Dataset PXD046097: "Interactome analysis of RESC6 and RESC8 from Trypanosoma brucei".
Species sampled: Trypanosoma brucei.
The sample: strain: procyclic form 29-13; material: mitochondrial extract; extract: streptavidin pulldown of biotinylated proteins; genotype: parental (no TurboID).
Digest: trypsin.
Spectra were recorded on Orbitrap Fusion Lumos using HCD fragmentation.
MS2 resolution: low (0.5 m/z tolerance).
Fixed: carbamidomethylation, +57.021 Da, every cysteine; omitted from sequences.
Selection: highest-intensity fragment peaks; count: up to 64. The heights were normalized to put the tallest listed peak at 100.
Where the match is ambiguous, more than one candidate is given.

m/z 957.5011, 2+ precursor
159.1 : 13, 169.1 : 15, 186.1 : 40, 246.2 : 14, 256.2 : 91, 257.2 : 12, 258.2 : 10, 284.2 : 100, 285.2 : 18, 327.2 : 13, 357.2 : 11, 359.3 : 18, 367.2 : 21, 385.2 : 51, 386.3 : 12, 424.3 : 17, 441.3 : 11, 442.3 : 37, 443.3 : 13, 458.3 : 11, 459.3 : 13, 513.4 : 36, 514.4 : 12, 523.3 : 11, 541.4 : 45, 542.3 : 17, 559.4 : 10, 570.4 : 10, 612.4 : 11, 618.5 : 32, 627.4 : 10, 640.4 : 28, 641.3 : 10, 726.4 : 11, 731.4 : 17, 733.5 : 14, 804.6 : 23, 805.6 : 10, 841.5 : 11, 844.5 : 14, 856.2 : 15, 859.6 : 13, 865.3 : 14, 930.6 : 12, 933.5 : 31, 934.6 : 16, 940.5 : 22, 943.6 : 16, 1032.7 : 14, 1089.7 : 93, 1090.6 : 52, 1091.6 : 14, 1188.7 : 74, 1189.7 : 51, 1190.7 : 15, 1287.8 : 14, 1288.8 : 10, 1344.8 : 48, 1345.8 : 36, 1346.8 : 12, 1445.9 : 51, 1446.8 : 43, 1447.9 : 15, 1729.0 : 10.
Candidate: GQPWTGVVGVEADCVLVK
Conf.: 99%
Mods: only the fixed ones
Chemical formula: C85H136N22O26S
Calculated mass: 1912.9717 Da
Matched intensity: 51%
Cleavages seen: 14 of 17
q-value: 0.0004
Protein match: Voltage-dependent anion-selective channel (25N14.5, Q586M2)
Organism: Trypanosoma brucei
Observed mass: 1912.988 Da
Residues the ladder does not order: G1-Q2, P3-W4, V17-K18
Peak labels: W immonium 159.1 | b2-NH3+ 169.1 | b2+ 186.1 | y2+ 246.2 | y3+ 359.3 | a4+ 441.3 | y4+ 458.3 | b5+ 570.4 | y5+ 618.5 | b6+ 627.4 | b7+ 726.4 | y6+ 733.5 | y7+ 804.6 | y7+ iso1 805.6 | y16-H2O++ 856.2 | y16++ 865.3 | y8+ 933.5 | y8+ iso1 934.6 | y9+ 1032.7 | y10+ 1089.7 | y10+ iso1 1090.6 | y11+ 1188.7 | y11+ iso1 1189.7 | y12+ 1287.8 | y12+ iso1 1288.8 | y13+ 1344.8 | y13+ iso1 1345.8 | y14+ 1445.9 | y14+ iso1 1446.8 | y16+ 1729.0